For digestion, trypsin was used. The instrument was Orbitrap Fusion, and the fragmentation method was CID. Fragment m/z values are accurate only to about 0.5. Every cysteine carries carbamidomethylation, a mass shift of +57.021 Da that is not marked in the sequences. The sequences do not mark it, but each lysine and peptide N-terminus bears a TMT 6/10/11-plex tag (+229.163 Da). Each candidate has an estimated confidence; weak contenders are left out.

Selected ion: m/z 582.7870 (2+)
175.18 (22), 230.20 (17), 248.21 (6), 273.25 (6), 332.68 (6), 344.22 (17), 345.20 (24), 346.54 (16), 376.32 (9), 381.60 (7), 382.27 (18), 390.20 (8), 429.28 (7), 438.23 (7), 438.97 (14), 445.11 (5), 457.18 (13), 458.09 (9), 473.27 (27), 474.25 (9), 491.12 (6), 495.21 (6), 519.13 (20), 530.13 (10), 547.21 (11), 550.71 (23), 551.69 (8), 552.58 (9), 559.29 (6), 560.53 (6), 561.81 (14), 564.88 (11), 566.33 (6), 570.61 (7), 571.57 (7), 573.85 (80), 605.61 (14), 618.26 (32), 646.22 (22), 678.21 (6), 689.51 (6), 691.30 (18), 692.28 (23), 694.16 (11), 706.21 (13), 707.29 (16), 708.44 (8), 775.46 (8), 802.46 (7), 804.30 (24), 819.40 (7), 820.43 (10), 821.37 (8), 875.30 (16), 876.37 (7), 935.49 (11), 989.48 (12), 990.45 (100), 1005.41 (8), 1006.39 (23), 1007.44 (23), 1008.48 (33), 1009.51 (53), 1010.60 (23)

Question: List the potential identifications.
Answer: CEVWADR, probability 99%

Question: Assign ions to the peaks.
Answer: 175.18 -> y1, 390.20 -> b1, 491.12 -> a2, 519.13 -> b2, 530.13 -> y4-17, 547.21 -> y4, 573.85 -> precursor-18^2, 618.26 -> b3, 646.22 -> y5, 804.30 -> b4, 875.30 -> b5, 876.37 -> b5 iso1, 990.45 -> b6

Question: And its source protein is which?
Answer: Histidine ammonia-lyase (PAPYR_117, A0ABQ8UWS1), residues 974 to 980.

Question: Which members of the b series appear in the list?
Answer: b1, b2, b3, b4, b5 and b6.